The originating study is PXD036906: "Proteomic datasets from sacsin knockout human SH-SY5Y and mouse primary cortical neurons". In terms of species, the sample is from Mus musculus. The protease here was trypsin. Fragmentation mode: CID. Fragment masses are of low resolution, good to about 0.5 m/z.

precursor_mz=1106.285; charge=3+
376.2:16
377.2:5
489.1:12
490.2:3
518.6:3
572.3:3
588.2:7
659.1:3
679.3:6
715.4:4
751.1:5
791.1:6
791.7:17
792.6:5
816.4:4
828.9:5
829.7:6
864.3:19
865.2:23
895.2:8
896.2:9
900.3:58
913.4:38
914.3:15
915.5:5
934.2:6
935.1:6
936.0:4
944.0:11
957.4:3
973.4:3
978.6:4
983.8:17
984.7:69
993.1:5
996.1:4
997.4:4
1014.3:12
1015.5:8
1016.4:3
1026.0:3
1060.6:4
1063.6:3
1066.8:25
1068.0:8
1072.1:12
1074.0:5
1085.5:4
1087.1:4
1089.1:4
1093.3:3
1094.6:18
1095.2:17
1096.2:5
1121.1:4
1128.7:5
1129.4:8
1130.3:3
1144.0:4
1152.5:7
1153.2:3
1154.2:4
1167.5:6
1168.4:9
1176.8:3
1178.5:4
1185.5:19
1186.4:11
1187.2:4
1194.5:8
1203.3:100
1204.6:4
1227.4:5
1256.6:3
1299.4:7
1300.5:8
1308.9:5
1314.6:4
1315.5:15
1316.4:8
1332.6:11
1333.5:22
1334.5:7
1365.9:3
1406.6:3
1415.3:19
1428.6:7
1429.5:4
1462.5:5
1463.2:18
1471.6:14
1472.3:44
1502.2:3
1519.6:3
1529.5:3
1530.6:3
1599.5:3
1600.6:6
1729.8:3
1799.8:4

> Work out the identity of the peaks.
{"y1+": 376.2, "y1+ iso1": 377.2, "y2+": 489.1, "y2+ iso1": 490.2, "b3+": 572.3, "y3+": 588.2, "b14-H2O++ or b14-NH3++": 791.7, "y5+": 816.4, "b15++": 828.9, "b16++": 864.3, "b6+ or y16++": 895.2, "b17++": 900.3, "y6+": 913.4, "y6+ iso1": 914.3, "b19-H2O++": 983.8, "y7-NH3+": 997.4, "y7+": 1014.3, "b20++": 1066.8, "b21++": 1095.2, "b9+": 1152.5, "y9-H2O+": 1167.5, "y9+": 1185.5, "y9+ iso1": 1186.4, "y10-H2O+": 1314.6, "y10-NH3+ or y25-H2O++": 1315.5, "y10+": 1332.6, "b28++": 1471.6}

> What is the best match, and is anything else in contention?
(tmt)-PMNPLITGVFGATAGAASVFGNTPLDVIK(tmt) (99%)

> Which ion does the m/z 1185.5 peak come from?
m/z 1185.5 corresponds to y9+, i.e. the last 9 residues (GNTPLDVIK), charge 1+.